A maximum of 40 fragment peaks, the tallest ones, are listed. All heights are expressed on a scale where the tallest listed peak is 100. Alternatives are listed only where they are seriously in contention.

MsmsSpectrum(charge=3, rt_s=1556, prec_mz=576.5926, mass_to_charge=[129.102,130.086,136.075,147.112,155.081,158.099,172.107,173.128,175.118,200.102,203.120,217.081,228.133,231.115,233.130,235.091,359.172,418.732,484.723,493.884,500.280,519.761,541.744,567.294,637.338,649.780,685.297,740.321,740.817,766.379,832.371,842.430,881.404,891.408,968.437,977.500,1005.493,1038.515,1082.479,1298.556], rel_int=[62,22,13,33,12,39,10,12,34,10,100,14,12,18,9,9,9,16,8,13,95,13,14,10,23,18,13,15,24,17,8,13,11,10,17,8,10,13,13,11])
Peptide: MVQASENSDEHPLDR (0.99)
Modifications: none
Precursor mass error: -1.2 ppm
Share of listed intensity explained: 60%
Backbone bonds with an ion: 10 of 14
Measured neutral mass: 1726.756 Da
Assignments: 172.107 (int. QA-CO) | 175.118 (y(1)) | 200.102 (int. QA) | 203.120 (a(2)) | 217.081 (int. SE) | 228.133 (int. VQ) | 231.115 (b(2)) | 359.172 (b(3)) | 484.723 (y(8) 2+) | 500.280 (y(4)) | 541.744 (y(9) 2+) | 637.338 (y(5)) | 649.780 (y(11) 2+) | 685.297 (y(12) 2+) | 740.321 (y(13)-H2O 2+) | 740.817 (y(13)-NH3 2+) | 766.379 (y(6)) | 881.404 (y(7)) | 968.437 (y(8)) | 1082.479 (y(9)) | 1298.556 (y(11))

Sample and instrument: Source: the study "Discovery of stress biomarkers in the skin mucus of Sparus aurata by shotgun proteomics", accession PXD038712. Taxonomy: Sparus aurata. Recorded for this sample: material: skin mucus; treatment: hypoxia. Digestion: trypsin. Source instrument: Q Exactive.